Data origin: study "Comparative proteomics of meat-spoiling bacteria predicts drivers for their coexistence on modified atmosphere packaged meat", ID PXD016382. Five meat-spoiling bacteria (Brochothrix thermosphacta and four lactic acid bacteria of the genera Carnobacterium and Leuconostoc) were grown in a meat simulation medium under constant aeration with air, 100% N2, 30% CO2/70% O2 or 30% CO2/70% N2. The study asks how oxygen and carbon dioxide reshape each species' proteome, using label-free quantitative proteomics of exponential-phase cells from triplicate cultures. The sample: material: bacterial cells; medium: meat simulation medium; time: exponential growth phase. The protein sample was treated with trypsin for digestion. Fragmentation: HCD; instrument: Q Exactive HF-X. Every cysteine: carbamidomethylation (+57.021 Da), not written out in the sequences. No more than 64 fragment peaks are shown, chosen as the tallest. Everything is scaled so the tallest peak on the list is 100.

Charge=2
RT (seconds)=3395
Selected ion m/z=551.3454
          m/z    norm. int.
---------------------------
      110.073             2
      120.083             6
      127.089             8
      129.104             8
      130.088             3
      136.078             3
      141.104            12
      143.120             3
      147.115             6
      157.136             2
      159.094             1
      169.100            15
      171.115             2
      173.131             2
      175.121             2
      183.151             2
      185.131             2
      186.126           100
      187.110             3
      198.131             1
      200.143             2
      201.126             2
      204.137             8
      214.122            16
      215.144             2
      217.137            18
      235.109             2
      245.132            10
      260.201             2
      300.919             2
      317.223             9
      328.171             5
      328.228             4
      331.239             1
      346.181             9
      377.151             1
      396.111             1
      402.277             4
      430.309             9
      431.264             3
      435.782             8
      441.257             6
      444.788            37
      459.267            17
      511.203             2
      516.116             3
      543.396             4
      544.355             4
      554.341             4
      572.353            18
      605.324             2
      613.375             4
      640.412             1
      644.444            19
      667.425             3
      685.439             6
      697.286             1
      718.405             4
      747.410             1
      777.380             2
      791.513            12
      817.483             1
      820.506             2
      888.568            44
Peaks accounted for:
mz,ion
120.08,imm. F
129.10,y1-H2O
130.09,y1-NH3
147.12,y1
186.13,a2
187.11,y2-NH3
204.14,y2
214.12,b2
215.14,internal-TI
217.14,internal-PF-CO
245.13,internal-PF
317.22,y3
328.17,internal-PFT-H2O
328.23,internal-TII
346.18,internal-PFT
430.31,y4
435.78,y8-H2O(2+)
444.79,y8(2+)
459.27,internal-PFTI
543.40,y5
572.35,internal-PFTII
644.44,y6
685.44,internal-PFTIII
791.51,y7
888.57,y8
Possible identities:
1) NVPFTIIIGK (high, 99%)
Modified residues: none | Calculated mass: 1100.6594 Da | Error: +15.3 ppm | Bond coverage: 8 of 9 | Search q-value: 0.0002 | Residues whose order the peaks leave open: N1-V2
Probably mixed in: VALKLDPTVLEEISK (3+), giving b2 171.12, y5 605.32, b6 640.41, y6 718.41, y7 817.48